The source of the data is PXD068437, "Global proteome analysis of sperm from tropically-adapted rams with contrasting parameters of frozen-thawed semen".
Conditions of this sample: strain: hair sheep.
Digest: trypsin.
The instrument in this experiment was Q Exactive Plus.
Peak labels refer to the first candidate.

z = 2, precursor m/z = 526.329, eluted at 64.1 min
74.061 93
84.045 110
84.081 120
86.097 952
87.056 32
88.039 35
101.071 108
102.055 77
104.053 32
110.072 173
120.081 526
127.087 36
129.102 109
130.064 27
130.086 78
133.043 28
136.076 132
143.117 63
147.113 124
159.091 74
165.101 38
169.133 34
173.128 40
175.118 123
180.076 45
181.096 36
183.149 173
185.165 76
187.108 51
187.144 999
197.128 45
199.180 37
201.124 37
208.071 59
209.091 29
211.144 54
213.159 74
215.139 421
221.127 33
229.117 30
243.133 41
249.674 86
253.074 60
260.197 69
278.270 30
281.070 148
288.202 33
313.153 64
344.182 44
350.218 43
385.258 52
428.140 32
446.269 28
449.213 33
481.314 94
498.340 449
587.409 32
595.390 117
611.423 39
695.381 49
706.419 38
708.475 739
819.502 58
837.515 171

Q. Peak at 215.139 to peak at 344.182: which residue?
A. The observed gap, 129.043, agrees with the residue mass of glutamate (E), 129.043.

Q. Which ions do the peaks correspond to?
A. y2 = 288.202 | y4 = 498.340 | y4^2+ = 249.674 | y5 = 611.423 | y6 = 708.475 | y7 = 837.515 | b2 = 215.139 | b3 = 344.182 | y4-NH3 = 481.314 | y7-H2O = 819.502 | b2-H2O = 197.128 | a1 = 74.061 | a2 = 187.144 | internal PI-CO = 183.149 | internal PI = 211.144 | internal LE = 243.133 | imm(E-H2O) = 84.045 | imm(L/I) = 86.097 | imm(E) = 102.055

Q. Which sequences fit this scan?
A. TLEPIPLRL (99%)